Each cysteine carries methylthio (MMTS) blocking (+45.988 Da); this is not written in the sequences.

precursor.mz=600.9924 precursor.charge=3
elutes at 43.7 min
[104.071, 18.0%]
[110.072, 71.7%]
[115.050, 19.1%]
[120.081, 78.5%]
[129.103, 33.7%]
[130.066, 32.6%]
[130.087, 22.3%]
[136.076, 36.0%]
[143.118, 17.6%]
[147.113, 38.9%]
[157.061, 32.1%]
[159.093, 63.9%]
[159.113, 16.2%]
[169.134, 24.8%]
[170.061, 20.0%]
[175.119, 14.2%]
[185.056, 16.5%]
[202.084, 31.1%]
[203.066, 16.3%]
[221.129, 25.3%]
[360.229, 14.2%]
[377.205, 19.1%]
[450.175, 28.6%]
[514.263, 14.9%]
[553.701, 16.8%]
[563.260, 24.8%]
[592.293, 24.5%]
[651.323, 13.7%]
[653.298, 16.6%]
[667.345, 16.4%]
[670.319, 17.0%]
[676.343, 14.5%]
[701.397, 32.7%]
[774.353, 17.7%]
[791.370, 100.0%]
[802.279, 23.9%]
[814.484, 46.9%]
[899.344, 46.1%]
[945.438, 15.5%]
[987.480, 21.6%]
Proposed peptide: YRENLDPVLNNINVK
Match confidence: 99%
Lower-ranked matches: none
Modifications: none
Molecular formula: C79H129N23O25
Monoisotopic mass: 1799.9530 Da
Matched intensity: 32%
Backbone bonds with an ion: 7 of 14
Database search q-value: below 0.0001
Precursor neutral mass: 1799.955 Da
Order not fixed by the main ion series: Y1-N4, P7-V8, N10-I12, N13-V14
Matched peaks: y1 +K 147.11 | y3 +NV 360.23 | y6 +NNI 701.40 | y7 +L 814.48 | b4 563.26 | b5 +L 676.34 | b6 +D 791.37 | y1-H2O 129.10 | y1-NH3 130.09 | immonium Y 136.08

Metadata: The sample is from Saccharomyces cerevisiae. Sample details: material: mitochondria; method: Orbitrap Exploris 480, DDA positive mode. Digest: trypsin.